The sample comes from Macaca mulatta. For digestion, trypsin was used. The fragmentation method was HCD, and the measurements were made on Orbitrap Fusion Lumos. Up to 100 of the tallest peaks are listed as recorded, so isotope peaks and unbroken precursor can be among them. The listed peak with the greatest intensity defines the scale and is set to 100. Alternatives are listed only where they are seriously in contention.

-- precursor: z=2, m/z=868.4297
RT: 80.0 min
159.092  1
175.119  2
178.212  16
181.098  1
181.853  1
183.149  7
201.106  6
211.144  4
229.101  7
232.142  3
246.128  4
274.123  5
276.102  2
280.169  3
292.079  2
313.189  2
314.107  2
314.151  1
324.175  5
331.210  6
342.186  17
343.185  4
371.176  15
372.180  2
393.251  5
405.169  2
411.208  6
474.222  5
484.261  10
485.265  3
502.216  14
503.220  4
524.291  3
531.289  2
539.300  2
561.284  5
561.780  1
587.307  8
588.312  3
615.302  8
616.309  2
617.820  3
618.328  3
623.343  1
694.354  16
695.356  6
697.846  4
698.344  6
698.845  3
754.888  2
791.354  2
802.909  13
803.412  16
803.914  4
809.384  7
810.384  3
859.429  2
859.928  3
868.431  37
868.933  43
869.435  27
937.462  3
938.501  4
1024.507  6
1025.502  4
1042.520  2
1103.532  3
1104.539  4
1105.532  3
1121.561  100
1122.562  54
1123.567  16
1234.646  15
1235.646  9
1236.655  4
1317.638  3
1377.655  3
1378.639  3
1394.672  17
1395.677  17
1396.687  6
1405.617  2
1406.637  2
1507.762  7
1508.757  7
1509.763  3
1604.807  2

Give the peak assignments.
{"175.119": "y1 +R", "232.142": "y2 +G", "331.210": "y3 +V", "531.289": "y5 +AE", "694.354": "y6 +Y", "809.384": "y7 +D", "1024.507": "y9 +SK", "1121.561": "y10 +P", "561.284": "y10 2+", "1234.646": "y11 +L", "617.820": "y11 2+", "1394.672": "y12 +C[Carbamidomethyl]", "697.846": "y12 2+", "1507.762": "y13 +I", "1604.807": "y14 +P", "802.909": "y14 2+", "229.101": "b2 +MP", "342.186": "b3 +I", "502.216": "b4 +C[Carbamidomethyl]", "615.302": "b5 +L", "1042.520": "b9", "1104.539": "y10-NH3", "1377.655": "y12-NH3", "324.175": "b3-H2O", "201.106": "a2", "474.222": "a4", "587.307": "a5", "859.429": "precursor-H2O 2+", "868.431": "precursor 2+", "183.149": "internal-PI-CO", "211.144": "internal-PI", "246.128": "internal-IC[Carbamidomethyl]-CO", "274.123": "internal-IC[Carbamidomethyl]", "313.189": "internal-PSK", "371.176": "internal-PIC[Carbamidomethyl]", "484.261": "internal-PIC[Carbamidomethyl]L", "372.180": "internal-PIC[Carbamidomethyl] M+1", "485.265": "internal-PIC[Carbamidomethyl]L M+1", "503.220": "b4 M+1", "588.312": "a5 M+1", "616.309": "b5 M+1", "695.356": "y6 M+1", "698.344": "y12 2+ M+1", "698.845": "y12 2+ M+2", "803.412": "y14 2+ M+1", "803.914": "y14 2+ M+2", "810.384": "y7 M+1", "859.928": "precursor-H2O 2+ M+1", "868.933": "precursor 2+ M+1", "869.435": "precursor 2+ M+2", "1025.502": "y9 M+1", "1122.562": "y10 M+1", "1123.567": "y10 M+2", "1235.646": "y11 M+1", "1236.655": "y11 M+2", "1395.677": "y12 M+1", "1396.687": "y12 M+2", "1508.757": "y13 M+1", "1509.763": "y13 M+2"}

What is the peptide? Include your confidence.
* MPIC[Carbamidomethyl]LPSKDYAEVGR - high